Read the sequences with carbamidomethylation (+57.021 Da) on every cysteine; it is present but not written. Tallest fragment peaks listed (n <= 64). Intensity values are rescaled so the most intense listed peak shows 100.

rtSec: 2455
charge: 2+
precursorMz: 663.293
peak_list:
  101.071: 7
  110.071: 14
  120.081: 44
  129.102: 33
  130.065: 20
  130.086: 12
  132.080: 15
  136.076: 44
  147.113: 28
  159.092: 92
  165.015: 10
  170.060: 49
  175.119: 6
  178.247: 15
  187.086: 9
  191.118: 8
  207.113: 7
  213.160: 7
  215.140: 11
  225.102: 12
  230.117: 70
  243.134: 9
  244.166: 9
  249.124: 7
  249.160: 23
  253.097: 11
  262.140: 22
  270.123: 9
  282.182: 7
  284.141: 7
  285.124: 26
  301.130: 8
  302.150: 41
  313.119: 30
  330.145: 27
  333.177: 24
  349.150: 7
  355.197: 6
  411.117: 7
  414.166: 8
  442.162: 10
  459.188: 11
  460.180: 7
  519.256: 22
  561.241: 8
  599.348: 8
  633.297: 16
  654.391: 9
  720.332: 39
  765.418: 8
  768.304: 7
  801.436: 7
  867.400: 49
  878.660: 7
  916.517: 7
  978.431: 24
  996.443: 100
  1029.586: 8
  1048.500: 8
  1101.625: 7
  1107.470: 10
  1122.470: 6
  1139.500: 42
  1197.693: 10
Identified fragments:
mz,ion
147.113,y1 +K
262.140,y2 +D
333.177,y3 +A
519.256,y4 +W
633.297,y5 +N
720.332,y6 +S
867.400,y7 +F
996.443,y8 +E
1139.500,y9 +E[+14.0157]
330.145,b2 +WE[+14.0157]
459.188,b3 +E
129.102,y1-18
130.086,y1-17
978.431,y8-18
1122.470,y9-17
302.150,a2
301.130,int(NW)
349.150,int(FSN)
120.081,immonium F
159.092,immonium W
Likeliest peptide: WE[+14.0157]EFSNWADK
Probability: 90%
Molecular formula: C62H80N14O19
Explained intensity: 52%
Backbone bonds with an ion: 9 of 9
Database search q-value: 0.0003
Neutral mass: 1324.571 Da
Stretches of unproven order: none

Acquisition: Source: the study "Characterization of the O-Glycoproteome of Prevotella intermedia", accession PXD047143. Organism(s): Prevotella intermedia ATCC 25611 = DSM 20706. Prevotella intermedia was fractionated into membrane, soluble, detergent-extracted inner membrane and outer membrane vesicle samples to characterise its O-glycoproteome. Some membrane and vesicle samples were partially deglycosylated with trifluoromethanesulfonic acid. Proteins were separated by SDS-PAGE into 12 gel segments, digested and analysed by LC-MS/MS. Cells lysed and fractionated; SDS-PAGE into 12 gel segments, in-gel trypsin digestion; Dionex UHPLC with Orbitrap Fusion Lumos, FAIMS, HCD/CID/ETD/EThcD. Protein digestion was performed with trypsin. Instrument: Orbitrap Fusion Lumos; fragmentation: HCD.